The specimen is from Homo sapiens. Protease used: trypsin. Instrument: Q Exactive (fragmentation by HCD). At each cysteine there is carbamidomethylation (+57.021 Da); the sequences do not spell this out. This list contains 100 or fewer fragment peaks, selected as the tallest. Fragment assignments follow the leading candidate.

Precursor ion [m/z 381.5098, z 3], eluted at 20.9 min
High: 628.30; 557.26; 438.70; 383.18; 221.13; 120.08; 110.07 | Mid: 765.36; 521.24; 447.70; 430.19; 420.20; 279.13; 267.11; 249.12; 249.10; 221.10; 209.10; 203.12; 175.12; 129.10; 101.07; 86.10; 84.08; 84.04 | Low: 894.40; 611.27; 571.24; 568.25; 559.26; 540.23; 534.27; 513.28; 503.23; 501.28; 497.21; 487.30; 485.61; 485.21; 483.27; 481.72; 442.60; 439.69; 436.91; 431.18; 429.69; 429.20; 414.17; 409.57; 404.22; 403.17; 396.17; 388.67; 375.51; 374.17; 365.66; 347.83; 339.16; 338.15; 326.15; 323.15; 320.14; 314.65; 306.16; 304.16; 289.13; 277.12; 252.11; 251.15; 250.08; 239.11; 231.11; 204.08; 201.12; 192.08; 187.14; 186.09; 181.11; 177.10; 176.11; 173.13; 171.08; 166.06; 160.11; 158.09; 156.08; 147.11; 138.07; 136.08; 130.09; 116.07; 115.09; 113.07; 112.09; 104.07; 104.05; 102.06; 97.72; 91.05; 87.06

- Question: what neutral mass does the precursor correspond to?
  Using (m/z − 1.00728) × 3, the mass is 1141.508 Da.

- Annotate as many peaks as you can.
  y1 +R = 175.12 | y2 +M = 306.16 | y3 +N = 420.20 | y4 +H = 557.26 | y4^2+ = 279.13 | y5 +A = 628.30 | y5^2+ = 314.65 | y6 +H = 765.36 | y6^2+ = 383.18 | y7 +E = 894.40 | y7^2+ = 447.70 | y8^2+ +F = 521.24 | y8^3+ = 347.83 | b2 +TF = 249.12 | y1-17 = 158.09 | y2-17 = 289.13 | y3-17 = 403.17 | y4-17 = 540.23 | y5-17 = 611.27 | y7-18^2+ = 438.70 | b2-18 = 231.11 | b4-18 = 497.21 | b5-18 = 568.25 | a2 = 221.13 | p-18^3+ = 375.51 | HA-28 internal = 181.11 | HA internal = 209.10 | EH-28 internal = 239.11 | EH-18 internal = 249.10 | HN internal = 252.11 | EH internal = 267.11 | FE internal = 277.12 | EHA-18 internal = 320.14 | AHN internal = 323.15 | EHA internal = 338.15 | FEH-18 internal = 396.17 | FEH internal = 414.17 | FEHA internal = 485.21 | imm. E-18 = 84.04 | imm. N = 87.06 | imm. E = 102.06 | imm. M = 104.05 | imm. H = 110.07 | imm. R-17 = 112.09 | imm. F = 120.08

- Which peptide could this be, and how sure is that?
  1) TFEHAHNMR (very high)